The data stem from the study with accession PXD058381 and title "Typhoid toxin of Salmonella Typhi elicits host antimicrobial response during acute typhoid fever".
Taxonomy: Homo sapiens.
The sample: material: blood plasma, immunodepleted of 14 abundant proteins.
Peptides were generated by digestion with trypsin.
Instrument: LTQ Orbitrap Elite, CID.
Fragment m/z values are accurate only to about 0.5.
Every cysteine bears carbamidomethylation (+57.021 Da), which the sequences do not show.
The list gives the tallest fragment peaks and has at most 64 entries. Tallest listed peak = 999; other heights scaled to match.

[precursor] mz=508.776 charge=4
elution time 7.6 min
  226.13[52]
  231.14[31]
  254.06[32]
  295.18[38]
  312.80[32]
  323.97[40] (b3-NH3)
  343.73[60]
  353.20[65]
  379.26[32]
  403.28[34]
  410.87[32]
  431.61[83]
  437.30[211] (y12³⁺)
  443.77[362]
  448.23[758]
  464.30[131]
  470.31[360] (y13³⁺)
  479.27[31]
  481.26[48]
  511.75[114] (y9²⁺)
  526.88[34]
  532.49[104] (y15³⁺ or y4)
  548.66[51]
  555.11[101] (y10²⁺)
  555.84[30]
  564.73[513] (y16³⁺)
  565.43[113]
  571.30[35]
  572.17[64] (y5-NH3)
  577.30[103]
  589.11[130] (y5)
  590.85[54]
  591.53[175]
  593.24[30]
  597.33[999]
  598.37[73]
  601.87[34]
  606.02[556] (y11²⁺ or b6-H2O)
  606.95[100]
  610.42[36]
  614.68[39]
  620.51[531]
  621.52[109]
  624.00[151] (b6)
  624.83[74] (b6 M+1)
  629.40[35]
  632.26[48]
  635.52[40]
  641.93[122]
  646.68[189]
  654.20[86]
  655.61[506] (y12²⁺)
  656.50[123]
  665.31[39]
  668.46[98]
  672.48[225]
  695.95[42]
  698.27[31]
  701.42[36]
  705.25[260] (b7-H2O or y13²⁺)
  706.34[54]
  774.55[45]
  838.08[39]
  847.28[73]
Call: QDPPSVVVTSHQAPGEKKK
P(correct): 99%
Next best: n/a
Mods: none
Molecular formula: C88H146N26O29
Bonds covered: 6 of 18
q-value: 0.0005
Protein match: Zinc-alpha-2-glycoprotein (AZGP1, P25311)
Protein positions: 204-222
Organism: Homo sapiens
Residues whose order the peaks leave open: Q1-P3, P4-V6, V8-T9, H11-P14, G15-K19